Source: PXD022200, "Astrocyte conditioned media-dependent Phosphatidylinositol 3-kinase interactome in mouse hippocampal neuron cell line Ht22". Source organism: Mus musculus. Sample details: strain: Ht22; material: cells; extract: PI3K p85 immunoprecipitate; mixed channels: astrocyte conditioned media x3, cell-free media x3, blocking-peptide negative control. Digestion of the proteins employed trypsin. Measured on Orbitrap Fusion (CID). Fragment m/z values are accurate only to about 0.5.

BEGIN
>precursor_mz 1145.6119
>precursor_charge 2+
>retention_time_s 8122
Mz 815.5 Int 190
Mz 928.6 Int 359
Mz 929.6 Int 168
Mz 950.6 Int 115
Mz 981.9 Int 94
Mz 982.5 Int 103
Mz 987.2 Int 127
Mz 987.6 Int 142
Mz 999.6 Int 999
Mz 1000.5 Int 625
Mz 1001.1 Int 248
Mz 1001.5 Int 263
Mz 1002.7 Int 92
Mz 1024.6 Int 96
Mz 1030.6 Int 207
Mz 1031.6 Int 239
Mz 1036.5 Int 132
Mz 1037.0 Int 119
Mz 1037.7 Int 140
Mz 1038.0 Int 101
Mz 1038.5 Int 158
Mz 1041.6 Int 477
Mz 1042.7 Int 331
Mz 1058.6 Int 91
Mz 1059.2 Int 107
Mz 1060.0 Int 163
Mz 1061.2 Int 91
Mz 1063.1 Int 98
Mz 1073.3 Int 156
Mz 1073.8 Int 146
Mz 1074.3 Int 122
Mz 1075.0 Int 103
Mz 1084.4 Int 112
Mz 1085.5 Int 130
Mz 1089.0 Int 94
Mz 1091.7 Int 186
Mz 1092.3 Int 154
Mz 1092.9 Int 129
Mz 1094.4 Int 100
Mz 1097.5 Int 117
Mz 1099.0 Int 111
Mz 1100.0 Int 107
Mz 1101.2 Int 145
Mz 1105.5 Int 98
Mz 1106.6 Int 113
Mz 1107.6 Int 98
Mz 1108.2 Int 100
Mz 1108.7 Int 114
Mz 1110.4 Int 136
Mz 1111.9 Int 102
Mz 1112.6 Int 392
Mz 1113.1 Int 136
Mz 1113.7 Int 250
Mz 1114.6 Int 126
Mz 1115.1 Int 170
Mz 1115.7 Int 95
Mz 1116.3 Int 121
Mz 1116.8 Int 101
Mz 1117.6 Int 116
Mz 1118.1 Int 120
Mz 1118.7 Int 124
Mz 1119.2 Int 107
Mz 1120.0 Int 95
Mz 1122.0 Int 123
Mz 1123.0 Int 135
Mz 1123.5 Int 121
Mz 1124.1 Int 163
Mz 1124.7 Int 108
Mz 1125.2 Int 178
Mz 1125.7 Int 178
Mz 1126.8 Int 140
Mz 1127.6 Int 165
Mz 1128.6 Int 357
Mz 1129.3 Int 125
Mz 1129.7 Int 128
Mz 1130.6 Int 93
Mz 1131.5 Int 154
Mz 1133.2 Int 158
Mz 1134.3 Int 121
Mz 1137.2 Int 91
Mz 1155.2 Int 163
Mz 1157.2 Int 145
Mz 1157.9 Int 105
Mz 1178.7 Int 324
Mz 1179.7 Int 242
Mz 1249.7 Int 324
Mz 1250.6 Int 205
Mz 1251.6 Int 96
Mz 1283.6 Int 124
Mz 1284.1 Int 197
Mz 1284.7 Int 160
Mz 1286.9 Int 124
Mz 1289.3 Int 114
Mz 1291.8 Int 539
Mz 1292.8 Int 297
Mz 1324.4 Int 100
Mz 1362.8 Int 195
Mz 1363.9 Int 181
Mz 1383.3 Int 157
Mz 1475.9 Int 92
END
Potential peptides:
1) [iTRAQ8plex]-AFYEILHLPNLNEEQR, probability 90%
Molecular formula: C97[13C]7H160N27[15N]O30
Calculated monoisotopic mass: 2289.2060 Da
Precursor mass error: +1.4 ppm
Backbone bonds with an ion: 5 of 15
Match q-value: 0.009
Protein: Immunoglobulin G-binding protein A (spa, P38507)
Organism: Staphylococcus aureus
Observed mass: 2289.209 Da
Order not fixed by the main ion series: A1-E4, P9-R16
Annotated peaks:
  999.6 y8
  1112.6 y9
  1249.7 y10
  1362.8 y11
  1475.9 y12
  815.5 b4
  928.6 b5
  1041.6 b6
  1178.7 b7
  1291.8 b8
  929.6 b5+i
  1000.5 y8+i
  1042.7 b6+i
  1179.7 b7+i
  1250.6 y10+i
  1292.8 b8+i
  1363.9 y11+i